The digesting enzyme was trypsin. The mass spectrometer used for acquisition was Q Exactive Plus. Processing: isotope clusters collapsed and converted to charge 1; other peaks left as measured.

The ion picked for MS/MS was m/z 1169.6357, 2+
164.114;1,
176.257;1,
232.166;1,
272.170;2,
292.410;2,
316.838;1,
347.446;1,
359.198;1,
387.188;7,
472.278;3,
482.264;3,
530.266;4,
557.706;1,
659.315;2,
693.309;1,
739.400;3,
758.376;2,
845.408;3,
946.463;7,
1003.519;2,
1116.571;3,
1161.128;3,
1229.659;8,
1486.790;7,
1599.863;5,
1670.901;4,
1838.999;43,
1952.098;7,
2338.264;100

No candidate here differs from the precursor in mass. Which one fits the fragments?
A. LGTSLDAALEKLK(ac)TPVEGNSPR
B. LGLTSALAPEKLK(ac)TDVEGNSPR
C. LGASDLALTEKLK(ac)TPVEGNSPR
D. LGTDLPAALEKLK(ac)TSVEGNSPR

It is D, LGTDLPAALEKLK(ac)TSVEGNSPR. Matched b and y fragment ions: 6 for A, 6 for B, 5 for C and 16 for D.

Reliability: highly likely
Peak assignments: 272.170 y2 | 359.198 y3 | 387.188 b4 | 472.278 int LK(ac)TS | 482.264 b5-H2O | 530.266 y5 | 659.315 y6 | 739.400 b8 | 758.376 y7 | 845.408 y8 | 946.463 y9 | 1116.571 y10 | 1161.128 precursor-NH3++ | 1229.659 y11 | 1486.790 y13 | 1599.863 y14 | 1670.901 y15 | 1838.999 y17 | 1952.098 y18 | 2338.264 precursor